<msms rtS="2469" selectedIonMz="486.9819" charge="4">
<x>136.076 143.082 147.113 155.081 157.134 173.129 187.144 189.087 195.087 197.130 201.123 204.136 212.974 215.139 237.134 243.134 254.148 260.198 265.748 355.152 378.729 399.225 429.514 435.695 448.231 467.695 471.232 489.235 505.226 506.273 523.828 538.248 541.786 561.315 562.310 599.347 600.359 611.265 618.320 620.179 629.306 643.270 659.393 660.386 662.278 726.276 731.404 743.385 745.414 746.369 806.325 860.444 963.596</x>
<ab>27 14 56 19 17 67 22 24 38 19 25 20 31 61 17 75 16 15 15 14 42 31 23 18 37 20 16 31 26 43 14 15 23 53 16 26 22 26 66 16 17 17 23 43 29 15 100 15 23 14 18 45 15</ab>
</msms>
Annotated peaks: y1 147.113; y6 726.276; y8²⁺ 467.695; y11²⁺ 643.270; b2 195.087; b5 448.231; b6 561.315; b7 660.386; b8²⁺ 399.225; b10²⁺ 506.273; b11²⁺ 541.786; b14³⁺ 489.235; b15³⁺ 538.248; y6-CH4SO 662.278; y8-CH4SO²⁺ 435.695; y11-CH4SO²⁺ 611.265; internal GPV 254.148
Ranked matches:
#1 HGPVGLVHVDAHMDM[Oxidation]ADK | 0.55
#2 HGPVGLVHVDAHM[Oxidation]DMADK | 0.40
The fragments leave the site open.
Organism: Bos taurus; Neutral mass: 1943.898 Da

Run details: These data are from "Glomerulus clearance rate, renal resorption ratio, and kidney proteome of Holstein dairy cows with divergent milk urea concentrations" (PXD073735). Species of origin: Bos taurus. Experimental condition: strain: German Holstein; material: kidney cortex and medulla; medium: total mixed ration, 15% crude protein. Proteins were subjected to digestion with trypsin. Instrument: Q Exactive HF.